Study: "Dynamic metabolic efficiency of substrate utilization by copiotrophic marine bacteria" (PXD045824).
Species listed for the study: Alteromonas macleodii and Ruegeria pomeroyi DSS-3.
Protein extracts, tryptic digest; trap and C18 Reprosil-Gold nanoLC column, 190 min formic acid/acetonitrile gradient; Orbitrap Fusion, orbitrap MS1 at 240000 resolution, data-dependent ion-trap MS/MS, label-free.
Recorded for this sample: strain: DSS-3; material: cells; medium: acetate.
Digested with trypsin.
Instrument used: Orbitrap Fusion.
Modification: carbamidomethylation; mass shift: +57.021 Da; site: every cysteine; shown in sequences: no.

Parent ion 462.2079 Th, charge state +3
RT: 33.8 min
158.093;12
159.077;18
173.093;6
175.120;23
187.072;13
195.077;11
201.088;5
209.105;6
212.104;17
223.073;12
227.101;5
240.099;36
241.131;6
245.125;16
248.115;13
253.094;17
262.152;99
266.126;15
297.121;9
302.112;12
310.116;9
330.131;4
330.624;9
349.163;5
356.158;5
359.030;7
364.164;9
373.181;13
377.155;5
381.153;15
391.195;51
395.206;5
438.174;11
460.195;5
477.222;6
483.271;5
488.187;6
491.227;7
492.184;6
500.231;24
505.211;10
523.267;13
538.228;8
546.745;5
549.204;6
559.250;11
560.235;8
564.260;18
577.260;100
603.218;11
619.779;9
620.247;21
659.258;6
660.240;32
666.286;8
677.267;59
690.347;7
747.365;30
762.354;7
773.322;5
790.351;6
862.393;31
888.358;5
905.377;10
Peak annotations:
- 175.120: y1+ +R
- 262.152: y2+ +S
- 391.195: y3+ +E
- 577.260: y5+ +DA
- 690.347: y6+ +I
- 747.365: y7+ +G
- 862.393: y8+ +D
- 500.231: y9++ +H
- 564.260: y11++ +GA
- 158.093: y1-NH3+
- 245.125: y2-NH3+
- 373.181: y3-H2O+
- 559.250: y5-H2O+
- 560.235: y5-NH3+
- 491.227: y9-H2O++
- 619.779: y12-NH3++
- 240.099: b2-H2O+
- 297.121: b3-H2O+
- 620.247: b6-H2O+
- 677.267: b7-H2O+
- 790.351: b8-H2O+
- 905.377: b9-H2O+
- 159.077: int. DA-CO
- 173.093: int. AE-CO
- 187.072: int. DA
- 201.088: int. AE
- 209.105: int. AH
- 253.094: int. HD
- 266.126: int. GAH
- 310.116: int. HDG
- 381.153: int. GAHD
Shortlist:
1. EQGAHDGIDAESR [0.65]
2. EQGAHDGLDAESR [0.30]
Leucine and isoleucine cannot be told apart here.
Observed mass: 1383.602 Da